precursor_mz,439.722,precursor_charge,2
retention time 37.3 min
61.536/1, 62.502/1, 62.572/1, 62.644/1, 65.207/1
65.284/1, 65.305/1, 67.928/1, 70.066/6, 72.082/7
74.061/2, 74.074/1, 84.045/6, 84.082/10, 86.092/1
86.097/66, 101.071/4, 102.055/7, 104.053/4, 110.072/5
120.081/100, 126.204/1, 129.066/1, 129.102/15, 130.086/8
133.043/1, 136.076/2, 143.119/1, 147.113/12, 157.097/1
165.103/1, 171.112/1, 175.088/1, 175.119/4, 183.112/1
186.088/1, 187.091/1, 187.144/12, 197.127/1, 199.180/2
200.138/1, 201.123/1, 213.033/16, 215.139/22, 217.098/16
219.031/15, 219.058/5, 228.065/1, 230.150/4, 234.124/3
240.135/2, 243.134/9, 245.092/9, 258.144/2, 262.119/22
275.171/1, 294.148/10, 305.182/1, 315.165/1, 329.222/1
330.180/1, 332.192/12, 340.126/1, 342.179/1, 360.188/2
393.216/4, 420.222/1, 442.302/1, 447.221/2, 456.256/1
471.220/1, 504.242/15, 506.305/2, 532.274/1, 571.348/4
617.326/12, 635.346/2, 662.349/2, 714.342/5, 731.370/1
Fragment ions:
Q-NH3 immonium	84.045
K-NH3 immonium	84.082
L/I immonium	86.097
Q immonium	101.071
F immonium	120.081
y1-H2O	129.102
y1-NH3	130.086
LG-CO internal	143.119
y1	147.113
LG internal	171.112
GQ internal	186.088
a2	234.124
b2-NH3	245.092
y2-NH3	258.144
b2	262.119
y2	275.171
y3-NH3	315.165
y3	332.192
y4	447.221
y5	504.242
y6	617.326
y7-NH3	714.342
y7	731.370
Rank 1: FNLGDGQK
Posterior probability: 99%
Alternative assignments: none found
Matched intensity: 60%; Backbone bonds with an ion: 7 of 7

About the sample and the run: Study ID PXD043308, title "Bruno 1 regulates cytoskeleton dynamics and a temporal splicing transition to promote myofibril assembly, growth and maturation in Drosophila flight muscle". This sample is of Drosophila melanogaster origin. Experimental condition: material: flight muscle. Digestion was done with trypsin. Data were collected with HCD fragmentation on Q Exactive HF.